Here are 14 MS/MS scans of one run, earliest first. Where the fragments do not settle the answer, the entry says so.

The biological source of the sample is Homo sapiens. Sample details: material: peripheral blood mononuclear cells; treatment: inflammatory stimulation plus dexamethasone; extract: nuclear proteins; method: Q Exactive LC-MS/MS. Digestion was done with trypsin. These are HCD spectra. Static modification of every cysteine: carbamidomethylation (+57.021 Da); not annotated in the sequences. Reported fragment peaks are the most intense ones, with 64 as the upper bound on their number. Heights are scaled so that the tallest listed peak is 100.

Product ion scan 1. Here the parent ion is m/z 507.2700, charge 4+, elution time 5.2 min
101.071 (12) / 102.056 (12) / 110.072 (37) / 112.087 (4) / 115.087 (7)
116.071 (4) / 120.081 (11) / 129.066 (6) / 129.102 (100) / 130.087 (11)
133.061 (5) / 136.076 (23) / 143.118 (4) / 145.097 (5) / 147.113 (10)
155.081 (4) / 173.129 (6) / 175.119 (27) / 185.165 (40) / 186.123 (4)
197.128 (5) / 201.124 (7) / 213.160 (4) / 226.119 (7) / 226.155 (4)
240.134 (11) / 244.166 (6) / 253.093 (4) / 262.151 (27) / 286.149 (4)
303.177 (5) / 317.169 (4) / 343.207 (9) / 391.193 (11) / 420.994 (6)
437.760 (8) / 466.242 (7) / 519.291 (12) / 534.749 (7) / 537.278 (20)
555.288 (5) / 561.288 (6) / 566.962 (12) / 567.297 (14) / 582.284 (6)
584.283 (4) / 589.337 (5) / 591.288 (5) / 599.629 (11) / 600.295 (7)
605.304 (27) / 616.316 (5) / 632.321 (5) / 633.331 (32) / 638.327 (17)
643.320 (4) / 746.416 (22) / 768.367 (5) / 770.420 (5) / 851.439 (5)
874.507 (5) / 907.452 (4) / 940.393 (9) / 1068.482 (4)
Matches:
1. LVDCHRELEKLNKESR: almost certain
Chemical formula: C84H144N28O28S
Precursor error: +4.1 ppm
Matched intensity: 45%
Marked peaks: imm(E) = 102.056, imm(H) = 110.072, imm(R-NH3) = 112.087, y1 = 175.119, a2 = 185.165, b2 = 213.160, y2 = 262.151, int. RE = 286.149, y5(2+) = 317.169, y3 = 391.193, y7(2+) = 437.760, y4 = 519.291, y13(3+) = 566.962, y13(3+) 13C = 567.297, y14(3+) = 605.304, y5 = 633.331, y15(3+) = 638.327, y6 = 746.416, y7 = 874.507, y14(2+) = 907.452

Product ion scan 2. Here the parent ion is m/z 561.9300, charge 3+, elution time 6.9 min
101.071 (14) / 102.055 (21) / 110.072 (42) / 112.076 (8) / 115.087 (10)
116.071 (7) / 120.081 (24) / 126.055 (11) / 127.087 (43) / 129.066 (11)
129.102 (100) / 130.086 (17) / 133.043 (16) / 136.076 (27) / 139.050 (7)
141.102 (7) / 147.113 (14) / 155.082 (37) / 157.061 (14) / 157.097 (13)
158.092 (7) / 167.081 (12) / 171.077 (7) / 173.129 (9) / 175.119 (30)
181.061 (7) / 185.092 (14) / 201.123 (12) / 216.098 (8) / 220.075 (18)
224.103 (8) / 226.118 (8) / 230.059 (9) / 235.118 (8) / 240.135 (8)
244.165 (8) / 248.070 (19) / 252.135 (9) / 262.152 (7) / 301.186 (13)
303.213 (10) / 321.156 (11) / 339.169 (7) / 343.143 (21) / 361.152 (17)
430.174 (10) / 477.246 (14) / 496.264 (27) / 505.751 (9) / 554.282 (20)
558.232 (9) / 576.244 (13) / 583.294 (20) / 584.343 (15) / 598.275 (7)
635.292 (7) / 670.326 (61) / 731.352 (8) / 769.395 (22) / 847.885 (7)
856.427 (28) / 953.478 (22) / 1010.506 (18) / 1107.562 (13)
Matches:
1. CSLSQPGPSVSSPHSR selected as M+1: about even
2. CSLSQ[+0.9840]PGPSVSSPHSR: less likely
A deamidated peptide is hard to tell from a heavier isotope of the unmodified one.
Marked peaks under the best match: imm(Q) = 101.071, imm(H) = 110.072, int. PG-CO = 127.087, a1 = 133.043, int. PG = 155.082, int. PS-CO = 157.097, y1-NH3 = 158.092, int. PS-H2O = 167.081, int. SL-CO = 173.129, y1 = 175.119, int. PS = 185.092, int. SL = 201.123, int. SQ = 216.098, a2 = 220.075, int. QP = 226.118, b2-H2O = 230.059, int. PH = 235.118, b2 = 248.070, int. PGP = 252.135, y2 = 262.152, int. PGPS = 339.169, b3-H2O = 343.143, b3 = 361.152, b4-H2O = 430.174, y9(2+) = 477.246, y4 = 496.264, y10(2+) = 505.751, y11(2+) = 554.282, b5-H2O = 558.232, b5 = 576.244, y5 = 583.294, y6 = 670.326, y7 = 769.395, y8 = 856.427, y9 = 953.478, y10 = 1010.506, y11 = 1107.562

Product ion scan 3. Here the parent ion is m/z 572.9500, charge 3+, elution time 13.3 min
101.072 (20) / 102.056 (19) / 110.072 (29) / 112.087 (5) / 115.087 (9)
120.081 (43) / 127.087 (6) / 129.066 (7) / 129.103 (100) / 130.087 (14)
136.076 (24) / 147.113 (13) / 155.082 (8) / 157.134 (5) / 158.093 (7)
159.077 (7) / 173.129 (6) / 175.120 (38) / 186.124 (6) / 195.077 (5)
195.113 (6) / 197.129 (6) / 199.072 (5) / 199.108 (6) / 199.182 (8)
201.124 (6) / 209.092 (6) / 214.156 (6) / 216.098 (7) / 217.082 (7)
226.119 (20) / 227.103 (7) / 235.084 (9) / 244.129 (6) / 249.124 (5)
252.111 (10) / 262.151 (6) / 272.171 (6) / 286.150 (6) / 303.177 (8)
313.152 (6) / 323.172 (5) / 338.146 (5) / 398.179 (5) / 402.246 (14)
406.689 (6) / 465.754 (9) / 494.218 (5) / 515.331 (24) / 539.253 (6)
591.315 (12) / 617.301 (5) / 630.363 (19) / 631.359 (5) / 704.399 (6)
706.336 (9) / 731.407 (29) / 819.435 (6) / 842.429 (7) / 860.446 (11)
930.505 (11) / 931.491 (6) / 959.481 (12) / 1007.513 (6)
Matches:
1. NHKDSQFETDIVQR: almost certain
Chemical formula: C72H113N23O26
Precursor error: +3.2 ppm
Matched intensity: 41%
Marked peaks: imm(Q) = 101.072, imm(E) = 102.056, imm(H) = 110.072, imm(R-NH3) = 112.087, imm(F) = 120.081, y1-NH3 = 158.093, y1 = 175.120, b2-NH3 = 235.084, b2 = 252.111, y2-NH3 = 286.150, y2 = 303.177, y3 = 402.246, y4 = 515.331, y5 = 630.363, y6 = 731.407, y7-H2O = 842.429, y7 = 860.446, y8 = 1007.513

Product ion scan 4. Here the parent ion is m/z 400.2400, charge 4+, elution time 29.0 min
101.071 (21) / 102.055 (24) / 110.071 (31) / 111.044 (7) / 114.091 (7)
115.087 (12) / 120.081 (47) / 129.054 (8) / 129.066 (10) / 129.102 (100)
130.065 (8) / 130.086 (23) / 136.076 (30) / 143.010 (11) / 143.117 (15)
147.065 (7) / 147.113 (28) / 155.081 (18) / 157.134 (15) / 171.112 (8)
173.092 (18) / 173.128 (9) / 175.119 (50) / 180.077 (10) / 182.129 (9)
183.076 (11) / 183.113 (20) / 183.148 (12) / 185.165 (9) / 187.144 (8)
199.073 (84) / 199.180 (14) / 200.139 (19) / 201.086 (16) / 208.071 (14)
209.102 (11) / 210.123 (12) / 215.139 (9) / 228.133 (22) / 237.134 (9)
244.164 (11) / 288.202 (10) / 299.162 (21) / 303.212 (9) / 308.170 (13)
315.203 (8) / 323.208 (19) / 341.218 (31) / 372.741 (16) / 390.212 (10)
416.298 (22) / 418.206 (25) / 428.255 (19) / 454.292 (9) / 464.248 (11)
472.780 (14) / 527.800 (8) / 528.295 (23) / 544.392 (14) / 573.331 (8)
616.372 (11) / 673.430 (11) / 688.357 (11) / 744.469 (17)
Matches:
1. QVLLAQAEAEKIRK selected as M+1: highly likely
2. QVLLAQ[+0.9840]AEAEKIRK: less likely
A deamidated peptide is hard to tell from a heavier isotope of the unmodified one.
Chemical formula: C70H125N21O21
Matched intensity: 39%
Marked peaks under the best match: a1 = 101.071, imm(E) = 102.055, y1-H2O = 129.102, y1-NH3 = 130.086, y1 = 147.113, a2 = 200.139, b2-H2O = 210.123, b2 = 228.133, y2 = 303.212, b3-H2O = 323.208, b3 = 341.218, y6(2+) = 372.741, y3 = 416.298, y7-H2O(2+) = 428.255, y8(2+) = 472.780, y9-H2O(2+) = 527.800, y9-NH3(2+) = 528.295, y4 = 544.392, y5 = 673.430, y6 = 744.469

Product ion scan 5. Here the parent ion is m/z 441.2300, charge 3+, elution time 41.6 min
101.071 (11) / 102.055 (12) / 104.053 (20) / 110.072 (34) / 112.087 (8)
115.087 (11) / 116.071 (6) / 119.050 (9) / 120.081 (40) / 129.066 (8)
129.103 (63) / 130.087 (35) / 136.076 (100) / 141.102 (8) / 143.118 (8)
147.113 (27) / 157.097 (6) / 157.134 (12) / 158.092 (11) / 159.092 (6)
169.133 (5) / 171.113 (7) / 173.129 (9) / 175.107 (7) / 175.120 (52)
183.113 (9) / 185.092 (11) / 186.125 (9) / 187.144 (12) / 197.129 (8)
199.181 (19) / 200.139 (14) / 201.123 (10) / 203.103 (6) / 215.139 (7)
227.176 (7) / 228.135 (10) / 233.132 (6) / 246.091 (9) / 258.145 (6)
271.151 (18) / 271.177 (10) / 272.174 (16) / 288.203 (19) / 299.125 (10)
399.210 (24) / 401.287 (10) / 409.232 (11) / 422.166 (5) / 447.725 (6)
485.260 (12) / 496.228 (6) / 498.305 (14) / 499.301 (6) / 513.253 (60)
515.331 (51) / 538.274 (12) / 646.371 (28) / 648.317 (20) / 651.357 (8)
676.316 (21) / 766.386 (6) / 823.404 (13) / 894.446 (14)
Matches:
1. RNQNYMNILR: almost certain
Chemical formula: C55H92N20O16S
Precursor error: -3.0 ppm
Matched intensity: 52%
Marked peaks: imm(Q) = 101.071, imm(M) = 104.053, imm(R-NH3) = 112.087, imm(Y) = 136.076, y1-NH3 = 158.092, y1 = 175.120, int. IL-CO = 199.181, int. NI-CO = 200.139, int. IL = 227.176, int. NI = 228.135, int. MN = 246.091, b2 = 271.151, y2-NH3 = 271.177, y2 = 288.203, b3 = 399.210, y3 = 401.287, a4 = 485.260, b4-NH3 = 496.228, y4-NH3 = 498.305, b4 = 513.253, y4 = 515.331, y5 = 646.371, a5 = 648.317, b5 = 676.316

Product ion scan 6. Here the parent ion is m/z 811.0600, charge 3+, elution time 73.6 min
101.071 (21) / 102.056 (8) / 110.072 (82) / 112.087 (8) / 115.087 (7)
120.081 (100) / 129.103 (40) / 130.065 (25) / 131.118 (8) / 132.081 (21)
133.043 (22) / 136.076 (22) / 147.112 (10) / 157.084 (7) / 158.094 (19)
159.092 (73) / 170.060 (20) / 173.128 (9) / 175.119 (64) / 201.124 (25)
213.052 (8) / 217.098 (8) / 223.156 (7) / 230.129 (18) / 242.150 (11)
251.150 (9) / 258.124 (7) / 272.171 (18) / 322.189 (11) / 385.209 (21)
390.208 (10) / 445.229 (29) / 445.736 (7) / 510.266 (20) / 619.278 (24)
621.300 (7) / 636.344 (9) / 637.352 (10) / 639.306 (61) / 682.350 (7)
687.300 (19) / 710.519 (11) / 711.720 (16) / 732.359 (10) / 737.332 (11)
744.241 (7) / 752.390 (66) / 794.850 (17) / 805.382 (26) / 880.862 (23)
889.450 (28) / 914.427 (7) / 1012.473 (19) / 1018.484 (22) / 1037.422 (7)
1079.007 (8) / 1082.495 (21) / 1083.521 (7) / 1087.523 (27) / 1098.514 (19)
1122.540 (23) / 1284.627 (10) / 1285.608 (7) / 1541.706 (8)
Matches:
1. WAETVRPEEVSQEHIETAYR selected as M+1: highly likely
Chemical formula: C106H160N30O36
Matched intensity: 51%
Marked peaks: imm(Q) = 101.071, imm(E) = 102.056, imm(H) = 110.072, imm(R-NH3) = 112.087, imm(Y) = 136.076, y1-NH3 = 158.094, imm(W) = 159.092, int. TV-CO = 173.128, y1 = 175.119, int. TV = 201.124, int. HI-CO = 223.156, a2 = 230.129, int. HI = 251.150, b2 = 258.124, y7(2+) = 445.229, y4 = 510.266, y5-H2O = 621.300, y5 = 639.306, y6 = 752.390, y7 = 889.450, y8 = 1018.484, b9 = 1098.514, y19(2+) = 1122.540, b11 = 1284.627, b13 = 1541.706

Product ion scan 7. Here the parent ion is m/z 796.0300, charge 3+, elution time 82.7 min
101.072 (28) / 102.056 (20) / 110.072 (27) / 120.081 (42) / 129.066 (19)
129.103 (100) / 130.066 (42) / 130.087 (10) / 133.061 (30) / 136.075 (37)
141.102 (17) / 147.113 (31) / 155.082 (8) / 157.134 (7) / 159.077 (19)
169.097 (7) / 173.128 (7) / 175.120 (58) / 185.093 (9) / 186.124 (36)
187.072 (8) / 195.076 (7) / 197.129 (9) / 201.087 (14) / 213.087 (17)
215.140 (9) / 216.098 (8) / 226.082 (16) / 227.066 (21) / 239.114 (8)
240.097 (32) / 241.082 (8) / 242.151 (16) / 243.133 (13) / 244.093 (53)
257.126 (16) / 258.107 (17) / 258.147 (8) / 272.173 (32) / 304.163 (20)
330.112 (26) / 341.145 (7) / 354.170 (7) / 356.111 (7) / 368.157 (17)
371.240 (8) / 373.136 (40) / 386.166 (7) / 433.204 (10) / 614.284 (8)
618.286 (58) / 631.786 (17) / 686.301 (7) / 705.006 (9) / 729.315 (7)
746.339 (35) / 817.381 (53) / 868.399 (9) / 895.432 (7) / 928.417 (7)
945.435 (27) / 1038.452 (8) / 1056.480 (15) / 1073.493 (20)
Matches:
1. DQELEALQQ[+0.9840]EQQQAQGQEER: about even
2. DQELEALQQEQ[+0.9840]QQAQGQEER: less likely
3. DQELEALQ[+0.9840]QEQQQAQGQEER: less likely
Localization is not certain.
Marked peaks under the best match: imm(Q) = 101.072, imm(E) = 102.056, y1 = 175.120, a2 = 216.098, b2-H2O = 226.082, b2-NH3 = 227.066, b2 = 244.093, int. AQG = 257.126, y2 = 304.163, b3-NH3 = 356.111, int. EQQ-H2O = 368.157, b3 = 373.136, int. EQQ = 386.166, y3 = 433.204, y5 = 618.286, b6 = 686.301, y6-NH3 = 729.315, y6 = 746.339, y7 = 817.381, y8-NH3 = 928.417, y8 = 945.435, b9 = 1056.480, y9 = 1073.493

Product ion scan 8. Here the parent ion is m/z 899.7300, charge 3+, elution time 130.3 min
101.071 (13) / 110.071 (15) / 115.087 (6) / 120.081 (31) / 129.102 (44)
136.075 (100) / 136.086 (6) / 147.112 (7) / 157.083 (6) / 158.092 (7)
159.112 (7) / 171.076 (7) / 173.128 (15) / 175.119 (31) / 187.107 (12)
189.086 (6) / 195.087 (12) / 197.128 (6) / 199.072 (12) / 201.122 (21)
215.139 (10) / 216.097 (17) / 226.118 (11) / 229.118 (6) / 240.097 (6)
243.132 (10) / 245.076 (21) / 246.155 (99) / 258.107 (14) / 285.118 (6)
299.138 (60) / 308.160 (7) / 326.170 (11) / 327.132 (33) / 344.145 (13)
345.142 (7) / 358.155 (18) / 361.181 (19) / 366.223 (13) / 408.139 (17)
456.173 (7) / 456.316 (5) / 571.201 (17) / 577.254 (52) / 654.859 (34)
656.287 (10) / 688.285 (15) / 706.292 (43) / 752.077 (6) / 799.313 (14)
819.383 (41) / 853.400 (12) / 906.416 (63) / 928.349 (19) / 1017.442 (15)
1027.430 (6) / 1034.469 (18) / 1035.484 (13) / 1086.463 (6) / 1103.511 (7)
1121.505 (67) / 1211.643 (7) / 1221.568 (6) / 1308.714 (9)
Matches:
1. YYEDLDEVSSTSSVSQSLESEDAR selected as M+1: highly likely
Chemical formula: C111H170N28O50
Matched intensity: 72%
Marked peaks: imm(Q) = 101.071, imm(Y) = 136.075, y1-NH3 = 158.092, int. VS-CO = 159.112, int. ST-H2O = 171.076, int. SL-CO = 173.128, y1 = 175.119, int. VS = 187.107, int. ST = 189.086, int. SL = 201.122, int. LE-CO = 215.139, int. SQ = 216.097, int. DL = 229.118, int. LE = 243.132, int. ED = 245.076, y2 = 246.155, a2 = 299.138, b2 = 327.132, int. DLD = 344.145, y6-NH3(2+) = 345.142, y3 = 361.181, int. YED = 408.139, b3 = 456.173, b4 = 571.201, y5 = 577.254, y6-H2O = 688.285, y6 = 706.292, b6 = 799.313, y7 = 819.383, y8 = 906.416, b7 = 928.349, y9-NH3 = 1017.442, b8 = 1027.430, y9 = 1034.469, y10 = 1121.505

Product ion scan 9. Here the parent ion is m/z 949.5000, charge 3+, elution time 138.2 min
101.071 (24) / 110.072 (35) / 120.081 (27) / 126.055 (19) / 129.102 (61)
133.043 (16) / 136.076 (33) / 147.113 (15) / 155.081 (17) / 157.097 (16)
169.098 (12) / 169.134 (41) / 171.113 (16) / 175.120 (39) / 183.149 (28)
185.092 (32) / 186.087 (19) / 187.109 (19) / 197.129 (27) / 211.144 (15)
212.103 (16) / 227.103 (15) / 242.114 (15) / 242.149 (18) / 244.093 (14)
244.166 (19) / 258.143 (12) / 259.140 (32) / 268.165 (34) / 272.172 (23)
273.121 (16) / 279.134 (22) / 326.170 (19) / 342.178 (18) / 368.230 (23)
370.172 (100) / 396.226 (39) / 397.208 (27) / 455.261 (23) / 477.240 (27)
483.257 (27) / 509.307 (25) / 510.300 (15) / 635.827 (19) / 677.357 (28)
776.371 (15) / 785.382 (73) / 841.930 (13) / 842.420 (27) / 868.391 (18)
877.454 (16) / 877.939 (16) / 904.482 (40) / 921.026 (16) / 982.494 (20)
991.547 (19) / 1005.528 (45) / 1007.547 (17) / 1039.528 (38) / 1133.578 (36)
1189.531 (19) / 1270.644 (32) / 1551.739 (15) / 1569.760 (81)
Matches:
1. VSVPSGQIGGPIALPSDHQTGGLSIGASSR selected as M+1: highly likely
Chemical formula: C121H201N37O42
Matched intensity: 50%
Marked peaks: imm(Q) = 101.071, imm(H) = 110.072, b2-H2O = 169.098, y1 = 175.120, b2 = 187.109, int. GGP = 212.103, int. PSG = 242.114, int. IGA = 242.149, int. GLS = 258.143, b3-H2O = 268.165, int. SGQ = 273.121, int. PSGQ = 370.172, y5 = 477.240, int. PSGQI = 483.257, y13(2+) = 635.827, y7 = 677.357, y16-H2O(2+) = 776.371, y16(2+) = 785.382, y17(2+) = 841.930, y18(2+) = 877.454, y10 = 904.482, y11 = 1005.528, y22(2+) = 1039.528, y12 = 1133.578, y13 = 1270.644, y16-H2O = 1551.739, y16 = 1569.760

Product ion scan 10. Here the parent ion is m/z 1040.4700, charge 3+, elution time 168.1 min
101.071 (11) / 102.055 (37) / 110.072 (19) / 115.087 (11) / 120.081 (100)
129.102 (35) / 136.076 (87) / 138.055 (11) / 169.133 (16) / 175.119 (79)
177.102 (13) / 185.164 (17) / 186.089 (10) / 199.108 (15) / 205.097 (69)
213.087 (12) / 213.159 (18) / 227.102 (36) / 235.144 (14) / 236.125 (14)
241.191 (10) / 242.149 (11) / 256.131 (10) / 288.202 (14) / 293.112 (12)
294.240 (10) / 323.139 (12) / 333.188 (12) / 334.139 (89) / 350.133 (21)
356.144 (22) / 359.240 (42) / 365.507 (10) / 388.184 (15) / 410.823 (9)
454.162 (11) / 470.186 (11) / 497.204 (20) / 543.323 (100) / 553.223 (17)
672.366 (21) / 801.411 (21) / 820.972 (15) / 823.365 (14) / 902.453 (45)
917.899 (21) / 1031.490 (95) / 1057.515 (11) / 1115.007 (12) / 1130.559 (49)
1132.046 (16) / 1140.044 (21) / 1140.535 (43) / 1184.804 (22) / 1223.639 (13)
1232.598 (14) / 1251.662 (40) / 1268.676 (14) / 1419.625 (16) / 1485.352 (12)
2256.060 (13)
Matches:
1. FGEYVEDFRFQ[+0.9840]PEENTVETEEPLSAR: highly likely
Chemical formula: C138H199N33O50
Precursor error: -5.2 ppm
Matched intensity: 65%
Marked peaks: imm(E) = 102.055, imm(F) = 120.081, imm(Y) = 136.076, y1 = 175.119, a2 = 177.102, int. Q[+0.9840]P-CO = 199.108, b2 = 205.097, int. Q[+0.9840]P = 227.102, int. EY = 293.112, y3 = 333.188, b3 = 334.139, int. GEY = 350.133, int. Q[+0.9840]PE = 356.144, int. PEEN = 470.186, b4 = 497.204, y5 = 543.323, y6 = 672.366, y7 = 801.411, b13(2+) = 823.365, y8 = 902.453, y9 = 1031.490, y10 = 1130.559, y19-NH3(2+) = 1132.046, y19(2+) = 1140.535, b11 = 1419.625

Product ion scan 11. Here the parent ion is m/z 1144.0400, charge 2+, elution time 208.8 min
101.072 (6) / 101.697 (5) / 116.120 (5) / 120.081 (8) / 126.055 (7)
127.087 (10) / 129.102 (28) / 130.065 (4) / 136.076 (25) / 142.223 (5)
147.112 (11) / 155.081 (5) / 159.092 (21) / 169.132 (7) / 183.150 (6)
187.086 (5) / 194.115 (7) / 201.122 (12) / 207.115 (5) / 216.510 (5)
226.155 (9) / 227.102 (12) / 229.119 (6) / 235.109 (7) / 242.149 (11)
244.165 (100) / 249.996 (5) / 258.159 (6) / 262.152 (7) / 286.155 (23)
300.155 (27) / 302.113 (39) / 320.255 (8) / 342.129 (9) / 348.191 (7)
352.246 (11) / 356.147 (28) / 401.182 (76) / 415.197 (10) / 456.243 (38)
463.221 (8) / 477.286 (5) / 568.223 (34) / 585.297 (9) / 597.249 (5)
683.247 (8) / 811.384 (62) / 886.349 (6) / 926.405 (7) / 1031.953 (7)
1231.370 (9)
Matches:
1. VWDIAYLQ[+0.9840]EIEDPEEPDPK: about even
2. VWDIAYLQEIEDPEEPDPK selected as M+1: about even
A deamidated peptide is hard to tell from a heavier isotope of the unmodified one.
Marked peaks under the best match: y1-H2O = 129.102, imm(Y) = 136.076, y1 = 147.112, imm(W) = 159.092, int. DI-CO = 201.122, y2-H2O = 226.155, int. PE = 227.102, int. DI = 229.119, int. AY = 235.109, y2 = 244.165, a2 = 258.159, b2 = 286.155, int. DIA = 300.155, int. WD = 302.113, int. EDP = 342.129, int. IAY = 348.191, int. PEE = 356.147, b3 = 401.182, int. WDI = 415.197, y4 = 456.243, int. DIAY = 463.221, int. PEEPD = 568.223, b5 = 585.297, y7 = 811.384, y8 = 926.405

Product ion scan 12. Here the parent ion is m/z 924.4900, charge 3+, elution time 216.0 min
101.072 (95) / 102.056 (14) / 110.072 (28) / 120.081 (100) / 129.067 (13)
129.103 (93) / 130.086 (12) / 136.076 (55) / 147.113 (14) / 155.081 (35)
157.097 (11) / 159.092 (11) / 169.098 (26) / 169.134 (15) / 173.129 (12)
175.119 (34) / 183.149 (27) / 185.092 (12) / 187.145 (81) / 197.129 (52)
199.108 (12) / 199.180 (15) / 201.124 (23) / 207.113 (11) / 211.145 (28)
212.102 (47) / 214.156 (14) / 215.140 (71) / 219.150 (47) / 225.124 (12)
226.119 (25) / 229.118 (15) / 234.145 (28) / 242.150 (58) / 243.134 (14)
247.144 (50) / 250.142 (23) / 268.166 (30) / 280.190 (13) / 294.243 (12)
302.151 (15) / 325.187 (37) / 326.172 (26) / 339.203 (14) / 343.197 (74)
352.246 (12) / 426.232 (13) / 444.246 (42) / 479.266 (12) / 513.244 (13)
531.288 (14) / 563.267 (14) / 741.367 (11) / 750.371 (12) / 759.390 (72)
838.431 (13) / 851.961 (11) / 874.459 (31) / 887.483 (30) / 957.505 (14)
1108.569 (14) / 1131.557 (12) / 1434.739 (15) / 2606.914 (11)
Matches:
1. TLQLTPGFPN[+0.9840]PAVAEAYLKPVVDDSK: highly likely
Chemical formula: C127H199N29O40
Precursor error: +1.9 ppm
Matched intensity: 63%
Marked peaks: imm(Q) = 101.072, imm(E) = 102.056, imm(F) = 120.081, y1-H2O = 129.103, y1-NH3 = 130.086, imm(Y) = 136.076, y1 = 147.113, int. PG = 155.081, int. PA = 169.098, a2 = 187.145, b2-H2O = 197.129, int. TP = 199.108, int. LQ-CO = 214.156, b2 = 215.140, y2 = 234.145, int. LQ = 242.150, int. PAV = 268.166, int. PGF = 302.151, b3-H2O = 325.187, b3-NH3 = 326.172, int. PAVA = 339.203, b3 = 343.197, y8(2+) = 444.246, y5 = 563.267, y7 = 759.390, y8 = 887.483, y18(2+) = 957.505, y13 = 1434.739

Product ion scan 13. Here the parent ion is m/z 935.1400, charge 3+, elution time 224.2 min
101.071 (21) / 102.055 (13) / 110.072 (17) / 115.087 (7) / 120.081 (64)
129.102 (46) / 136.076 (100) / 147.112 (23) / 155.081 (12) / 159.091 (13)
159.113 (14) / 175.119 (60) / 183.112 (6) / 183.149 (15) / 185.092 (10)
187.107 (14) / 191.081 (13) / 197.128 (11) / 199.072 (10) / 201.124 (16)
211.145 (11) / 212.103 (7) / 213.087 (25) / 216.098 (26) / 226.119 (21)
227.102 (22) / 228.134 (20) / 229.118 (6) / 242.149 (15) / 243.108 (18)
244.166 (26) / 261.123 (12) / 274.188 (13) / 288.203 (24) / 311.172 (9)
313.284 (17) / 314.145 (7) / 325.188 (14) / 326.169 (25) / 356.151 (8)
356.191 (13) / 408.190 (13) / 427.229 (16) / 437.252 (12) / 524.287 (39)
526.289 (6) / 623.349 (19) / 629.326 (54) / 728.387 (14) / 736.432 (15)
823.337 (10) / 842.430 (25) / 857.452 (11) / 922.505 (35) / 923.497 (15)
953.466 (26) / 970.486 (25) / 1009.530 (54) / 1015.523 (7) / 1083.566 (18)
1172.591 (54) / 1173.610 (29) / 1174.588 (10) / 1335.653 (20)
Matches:
1. INQANSPDLLSVSQYYSGELVSYVR selected as M+1: highly likely
Chemical formula: C124H192N32O42
Matched intensity: 42%
Marked peaks: imm(Q) = 101.071, imm(E) = 102.055, imm(Y) = 136.076, y1 = 175.119, b2 = 228.134, y2 = 274.188, int. NQA = 314.145, int. PDL = 326.169, b3 = 356.191, b4 = 427.229, y3 = 437.252, y4 = 524.287, int. PDLLS = 526.289, y5 = 623.349, y6 = 736.432, y8 = 922.505, b9 = 953.466, y9 = 1009.530, y10 = 1172.591, y11 = 1335.653

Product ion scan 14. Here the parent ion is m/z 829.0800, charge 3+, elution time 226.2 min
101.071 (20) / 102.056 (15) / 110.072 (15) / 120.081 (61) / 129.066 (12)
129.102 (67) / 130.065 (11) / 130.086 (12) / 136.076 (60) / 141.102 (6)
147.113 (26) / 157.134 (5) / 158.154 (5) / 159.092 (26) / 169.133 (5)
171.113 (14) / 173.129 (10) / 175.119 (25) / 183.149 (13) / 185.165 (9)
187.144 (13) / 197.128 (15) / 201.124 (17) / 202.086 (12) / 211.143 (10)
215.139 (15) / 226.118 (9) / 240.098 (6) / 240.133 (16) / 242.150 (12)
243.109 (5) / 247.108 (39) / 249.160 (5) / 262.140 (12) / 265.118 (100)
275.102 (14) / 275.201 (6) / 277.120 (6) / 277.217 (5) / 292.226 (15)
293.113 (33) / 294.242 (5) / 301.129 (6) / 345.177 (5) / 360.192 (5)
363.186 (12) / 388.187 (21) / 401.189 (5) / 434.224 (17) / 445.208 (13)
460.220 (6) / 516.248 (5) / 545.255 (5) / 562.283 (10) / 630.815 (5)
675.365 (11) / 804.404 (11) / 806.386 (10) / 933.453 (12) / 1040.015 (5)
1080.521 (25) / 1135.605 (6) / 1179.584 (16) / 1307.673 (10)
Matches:
1. EYLGANWTLEKVFEELQATDK selected as M+1: highly likely
Chemical formula: C113H170N26O37
Matched intensity: 72%
Marked peaks: imm(Q) = 101.071, a1 = 102.056, imm(F) = 120.081, int. GA = 129.066, y1-H2O = 129.102, y1-NH3 = 130.086, imm(Y) = 136.076, y1 = 147.113, imm(W) = 159.092, int. LG = 171.113, int. TL-CO = 187.144, int. TL-H2O = 197.128, int. TL = 215.139, int. LQ = 242.150, int. GAN = 243.109, y2 = 262.140, a2 = 265.118, b2-H2O = 275.102, int. FE = 277.120, b2 = 293.113, int. NW = 301.129, y3-H2O = 345.177, y3 = 363.186, b3-H2O = 388.187, y4 = 434.224, b4-H2O = 445.208, b5-H2O = 516.248, y5-NH3 = 545.255, y5 = 562.283, y6 = 675.365, y7 = 804.404, y8 = 933.453, y18(2+) = 1040.015, y9 = 1080.521, y10 = 1179.584, y11 = 1307.673